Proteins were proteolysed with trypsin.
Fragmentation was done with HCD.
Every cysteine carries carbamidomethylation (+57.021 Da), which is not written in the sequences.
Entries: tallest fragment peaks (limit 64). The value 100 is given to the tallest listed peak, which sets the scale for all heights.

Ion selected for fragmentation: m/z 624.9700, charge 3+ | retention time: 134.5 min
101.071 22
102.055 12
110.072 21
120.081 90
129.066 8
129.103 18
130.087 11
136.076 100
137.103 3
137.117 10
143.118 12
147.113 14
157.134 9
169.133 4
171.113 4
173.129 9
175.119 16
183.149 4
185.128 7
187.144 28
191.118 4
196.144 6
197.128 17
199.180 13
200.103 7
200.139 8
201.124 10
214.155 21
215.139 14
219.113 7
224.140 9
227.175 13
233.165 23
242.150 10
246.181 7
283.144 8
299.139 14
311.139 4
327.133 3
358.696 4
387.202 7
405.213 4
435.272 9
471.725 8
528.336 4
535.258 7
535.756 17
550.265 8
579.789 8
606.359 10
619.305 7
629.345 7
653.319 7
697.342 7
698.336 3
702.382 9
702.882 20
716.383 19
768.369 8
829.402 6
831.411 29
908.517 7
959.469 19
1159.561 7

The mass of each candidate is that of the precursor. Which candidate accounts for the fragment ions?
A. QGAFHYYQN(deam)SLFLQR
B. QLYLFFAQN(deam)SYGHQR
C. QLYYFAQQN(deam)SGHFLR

QLYYFAQQN(deam)SGHFLR, choice C.

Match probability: 98%
What each peak is: 101.071 a1, 110.072 immonium H, 120.081 immonium F, 136.076 immonium Y, 175.119 y1, 191.118 int. FA-CO, 200.103 int. AQ, 214.155 a2, 219.113 int. FA, 224.140 b2-H2O, 242.150 b2, 283.144 int. YF-CO, 299.139 int. YY-CO, 311.139 int. YF, 327.133 int. YY, 358.696 y6^2, 387.202 b3-H2O, 405.213 b3, 435.272 y3, 471.725 y8-NH3^2, 535.258 y9-H2O^2, 535.756 y9-NH3^2, 550.265 b4-H2O, 579.789 y10^2, 629.345 y5, 653.319 y11^2, 697.342 b5-H2O, 716.383 y6, 768.369 b6-H2O, 831.411 y7, 959.469 y8